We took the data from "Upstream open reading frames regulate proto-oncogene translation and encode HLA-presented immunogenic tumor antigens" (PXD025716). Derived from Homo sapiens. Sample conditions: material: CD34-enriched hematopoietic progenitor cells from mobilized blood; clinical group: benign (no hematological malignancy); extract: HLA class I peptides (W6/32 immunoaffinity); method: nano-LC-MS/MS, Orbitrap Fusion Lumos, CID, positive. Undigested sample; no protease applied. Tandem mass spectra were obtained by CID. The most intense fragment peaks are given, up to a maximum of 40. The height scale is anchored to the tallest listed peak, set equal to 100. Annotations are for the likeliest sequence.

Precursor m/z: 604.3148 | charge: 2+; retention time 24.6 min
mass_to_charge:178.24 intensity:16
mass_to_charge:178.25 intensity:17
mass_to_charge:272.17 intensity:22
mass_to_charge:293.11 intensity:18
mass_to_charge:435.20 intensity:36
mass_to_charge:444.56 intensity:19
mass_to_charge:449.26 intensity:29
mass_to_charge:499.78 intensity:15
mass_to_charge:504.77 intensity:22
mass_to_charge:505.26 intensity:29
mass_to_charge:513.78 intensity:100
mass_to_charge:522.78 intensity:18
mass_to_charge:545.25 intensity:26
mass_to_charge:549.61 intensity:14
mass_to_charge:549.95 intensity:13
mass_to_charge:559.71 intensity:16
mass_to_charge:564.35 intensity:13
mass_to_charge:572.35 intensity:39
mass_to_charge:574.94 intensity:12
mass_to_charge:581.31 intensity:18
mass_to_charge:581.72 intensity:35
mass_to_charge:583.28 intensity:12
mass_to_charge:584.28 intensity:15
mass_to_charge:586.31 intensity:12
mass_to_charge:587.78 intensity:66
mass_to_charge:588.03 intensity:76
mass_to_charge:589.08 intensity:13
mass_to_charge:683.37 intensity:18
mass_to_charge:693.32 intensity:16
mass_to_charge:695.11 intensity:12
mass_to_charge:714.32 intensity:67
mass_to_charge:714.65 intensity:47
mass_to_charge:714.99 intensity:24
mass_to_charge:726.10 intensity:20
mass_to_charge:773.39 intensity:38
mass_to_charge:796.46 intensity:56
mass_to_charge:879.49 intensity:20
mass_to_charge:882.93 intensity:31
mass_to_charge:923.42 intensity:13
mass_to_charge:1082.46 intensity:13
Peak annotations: 923.42 -> y7 | 683.37 -> b5 | 796.46 -> b6 +L | 449.26 -> b7^2 +T | 513.78 -> b8^2 +E | 293.11 -> y2-18 | 879.49 -> b7-18 | 504.77 -> b8-18^2 | 505.26 -> b8-17^2
Call: KRHNFLTEY - near certain
Mods: none | Formula: C55H82N16O15 | Share of listed intensity explained: 28% | Protein's organism: Homo sapiens | Neutral mass: 1206.615 Da | Order not shown by the fragments: K1-R2, H3-F5